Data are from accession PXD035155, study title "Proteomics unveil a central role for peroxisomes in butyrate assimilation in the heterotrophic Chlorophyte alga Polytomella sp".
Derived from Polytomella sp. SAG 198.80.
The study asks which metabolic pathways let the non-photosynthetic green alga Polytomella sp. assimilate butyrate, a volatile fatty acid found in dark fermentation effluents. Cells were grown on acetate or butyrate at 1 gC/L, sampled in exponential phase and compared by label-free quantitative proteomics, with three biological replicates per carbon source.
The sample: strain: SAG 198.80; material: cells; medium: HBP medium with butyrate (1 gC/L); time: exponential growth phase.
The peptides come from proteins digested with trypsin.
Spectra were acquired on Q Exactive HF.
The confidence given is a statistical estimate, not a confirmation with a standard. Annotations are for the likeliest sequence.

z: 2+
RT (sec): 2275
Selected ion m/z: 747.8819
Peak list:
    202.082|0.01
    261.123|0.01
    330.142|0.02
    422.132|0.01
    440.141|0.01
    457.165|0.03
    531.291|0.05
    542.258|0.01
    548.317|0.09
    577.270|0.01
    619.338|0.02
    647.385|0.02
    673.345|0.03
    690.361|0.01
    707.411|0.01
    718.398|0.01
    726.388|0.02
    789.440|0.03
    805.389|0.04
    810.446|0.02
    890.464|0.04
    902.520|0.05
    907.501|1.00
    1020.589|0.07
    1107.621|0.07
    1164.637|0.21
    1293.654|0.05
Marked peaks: 548.317 = y4; 647.385 = y5; 810.446 = y6; 907.501 = y7; 1020.589 = y8; 1107.621 = y9; 1164.637 = y10; 202.082 = b2; 531.291 = y4-NH3; 457.165 = b5-H2O; 261.123 = int. PY
Possible identities: {"NSEGSIPYVPYLR": "very strong, 99%"}
Modified residues: none
Chemical formula: C68H103N17O21
Calculated mass: 1493.7514 Da
Mass error: -1.5 ppm
Matched intensity: 81%
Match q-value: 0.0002
Protein match: Betaine lipid synthase (PPAR00522_LOCUS6314, A0A7S0URH5)
Protein positions: 252-264
Residues whose order the peaks leave open: N1-S2, P10-R13